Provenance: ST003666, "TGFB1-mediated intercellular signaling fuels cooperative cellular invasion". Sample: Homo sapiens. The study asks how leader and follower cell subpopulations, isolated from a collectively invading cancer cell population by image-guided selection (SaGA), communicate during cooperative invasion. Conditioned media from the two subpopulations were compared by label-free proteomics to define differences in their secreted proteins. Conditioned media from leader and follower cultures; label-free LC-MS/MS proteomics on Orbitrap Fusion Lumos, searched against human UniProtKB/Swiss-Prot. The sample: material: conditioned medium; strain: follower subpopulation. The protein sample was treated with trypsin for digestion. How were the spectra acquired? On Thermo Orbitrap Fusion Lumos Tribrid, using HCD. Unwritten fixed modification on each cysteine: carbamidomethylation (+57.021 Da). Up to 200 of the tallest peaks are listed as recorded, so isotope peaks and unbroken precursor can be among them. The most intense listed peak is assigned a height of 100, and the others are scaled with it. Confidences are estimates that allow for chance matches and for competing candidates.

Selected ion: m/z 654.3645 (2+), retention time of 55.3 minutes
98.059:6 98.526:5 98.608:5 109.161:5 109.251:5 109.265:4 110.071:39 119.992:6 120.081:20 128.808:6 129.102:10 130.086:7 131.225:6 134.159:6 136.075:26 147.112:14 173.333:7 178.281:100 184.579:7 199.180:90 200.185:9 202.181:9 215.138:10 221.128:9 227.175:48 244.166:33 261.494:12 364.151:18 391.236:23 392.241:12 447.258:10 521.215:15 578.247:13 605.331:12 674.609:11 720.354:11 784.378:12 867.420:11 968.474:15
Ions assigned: 120.081 imm. F, 129.102 y_1-H2O, 130.086 y_1-NH3, 147.112 y_1, 199.180 a_2, 200.185 a_2+i, 215.138 int IT, 227.175 b_2, 244.166 y_2, 364.151 int TFD, 391.236 y_3, 392.241 y_3+i, 605.331 y_5, 720.354 y_6, 867.420 y_7, 968.474 y_8
Peptide: LIITFDVDFPK
Reliability: 0.99
Modifications: none
Chemical formula: C64H98N12O17
Share of listed intensity explained: 51%
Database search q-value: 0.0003
Source protein: DnaJ homolog subfamily B member 11 (DNAJB11, Q9UBS4)
Species: Homo sapiens
Neutral mass: 1306.714 Da